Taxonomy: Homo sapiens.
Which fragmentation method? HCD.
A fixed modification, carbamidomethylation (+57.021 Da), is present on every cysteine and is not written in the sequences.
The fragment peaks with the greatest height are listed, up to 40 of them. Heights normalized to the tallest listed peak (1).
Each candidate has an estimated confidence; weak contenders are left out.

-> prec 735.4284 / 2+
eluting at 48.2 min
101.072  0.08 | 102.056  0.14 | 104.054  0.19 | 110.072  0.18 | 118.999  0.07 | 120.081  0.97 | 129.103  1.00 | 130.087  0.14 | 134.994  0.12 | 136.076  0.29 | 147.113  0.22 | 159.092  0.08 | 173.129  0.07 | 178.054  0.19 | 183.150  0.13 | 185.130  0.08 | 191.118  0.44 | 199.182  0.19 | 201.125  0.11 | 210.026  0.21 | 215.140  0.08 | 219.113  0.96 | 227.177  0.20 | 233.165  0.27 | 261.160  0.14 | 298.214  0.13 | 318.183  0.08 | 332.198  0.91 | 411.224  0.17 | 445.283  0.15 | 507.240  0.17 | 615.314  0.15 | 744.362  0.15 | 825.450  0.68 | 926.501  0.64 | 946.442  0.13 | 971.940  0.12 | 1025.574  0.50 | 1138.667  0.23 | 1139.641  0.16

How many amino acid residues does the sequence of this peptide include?
Residues: 13.

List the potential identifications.
AFLLVTPLGFYTK
Confidence in the match: 99%

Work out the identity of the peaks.
  129.103 y1-H2O
  120.081 imm. F
  219.113 b2
  332.198 b3
  825.450 y7
  926.501 y8
  1025.574 y9
  191.118 a2
  136.076 imm. Y
  233.165 int FL-CO
  1138.667 y10
  147.113 y1
  227.177 int LL
  199.182 int LL-CO
  411.224 y3
  445.283 b4
  615.314 y5
  261.160 int FL
  130.087 y1-NH3
  201.125 int VT
  318.183 int LGF
  173.129 int VT-CO

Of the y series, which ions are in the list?
y1, y3, y5, y7, y8, y9 and y10.

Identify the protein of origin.
GTPase IMAP family member 8 (GIMAP8, Q8ND71), residues 326 to 338.

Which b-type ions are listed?
b2, b3 and b4.

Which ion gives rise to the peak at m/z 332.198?
The annotation at m/z 332.198 is b3, which stands for the first 3 residues (AFL), charge 1+.